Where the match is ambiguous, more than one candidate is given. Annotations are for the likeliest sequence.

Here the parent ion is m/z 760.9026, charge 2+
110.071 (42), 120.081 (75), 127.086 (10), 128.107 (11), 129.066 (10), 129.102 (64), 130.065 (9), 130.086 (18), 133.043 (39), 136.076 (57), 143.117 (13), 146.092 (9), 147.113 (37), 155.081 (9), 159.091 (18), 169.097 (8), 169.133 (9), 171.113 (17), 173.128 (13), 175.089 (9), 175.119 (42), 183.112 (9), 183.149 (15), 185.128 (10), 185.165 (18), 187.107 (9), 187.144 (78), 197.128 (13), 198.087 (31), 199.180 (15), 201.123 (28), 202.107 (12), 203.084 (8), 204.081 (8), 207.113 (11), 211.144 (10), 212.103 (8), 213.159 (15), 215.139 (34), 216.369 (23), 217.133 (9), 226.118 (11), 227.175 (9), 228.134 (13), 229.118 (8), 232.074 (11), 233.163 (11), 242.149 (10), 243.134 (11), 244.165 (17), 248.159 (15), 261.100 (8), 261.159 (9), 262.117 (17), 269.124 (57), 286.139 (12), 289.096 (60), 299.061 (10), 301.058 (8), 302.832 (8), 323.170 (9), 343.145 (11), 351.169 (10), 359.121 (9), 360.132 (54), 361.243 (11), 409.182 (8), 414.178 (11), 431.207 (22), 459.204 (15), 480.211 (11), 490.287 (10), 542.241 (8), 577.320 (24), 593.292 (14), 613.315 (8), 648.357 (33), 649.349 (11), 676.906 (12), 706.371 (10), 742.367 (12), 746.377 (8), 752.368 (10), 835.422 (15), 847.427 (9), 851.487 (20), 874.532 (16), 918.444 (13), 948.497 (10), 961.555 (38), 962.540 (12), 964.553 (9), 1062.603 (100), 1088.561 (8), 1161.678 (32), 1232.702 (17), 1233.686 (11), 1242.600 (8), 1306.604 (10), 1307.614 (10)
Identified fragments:
ion	m/z
y1	147.113
y2	248.159
y3	361.243
y4	490.287
y5	577.320
y6	648.357
y8	874.532
y9	961.555
y10	1062.603
y11	1161.678
y12	1232.702
b2	129.066
b3	289.096
b4	360.132
b5	459.204
y1-18	129.102
y1-17	130.086
b6-18	542.241
b8-18	742.367
a3	261.100
a5	431.207
imm C(cam)	133.043
Possible sequences: {"AGC[Carbamidomethyl]AVTSLLASELTK": "99%"}
Modified residues: carbamidomethylation on C3
Elemental formula: C64H113N17O23S
Calculated monoisotopic mass: 1519.7916 Da
Matched intensity: 35%
Bond coverage: 12 of 14
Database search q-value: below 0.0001
From protein: Protein diaphanous homolog 1 (Diaph1, O08808)
Protein positions: 1208-1222
Taxon: Mus musculus
Measured neutral mass: 1519.791 Da
Order taken from the database: A1-G2

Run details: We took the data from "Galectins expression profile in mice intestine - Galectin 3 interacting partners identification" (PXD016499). The sample under study is from Mus musculus. The study asks whether glycolipid- and galectin-driven (GL-Lect) endocytosis operates in mouse intestinal enterocytes. Galectins in jejunum enterocyte lysates were enriched with lactose beads and identified by MS. His-tagged galectin-3 bound to jejunum (versus PBS alone) was pulled down with Ni-NTA to identify its binding partners. Sample conditions: strain: C57BL/6; material: jejunum enterocytes. Proteins were proteolysed with trypsin. Fragmented by HCD.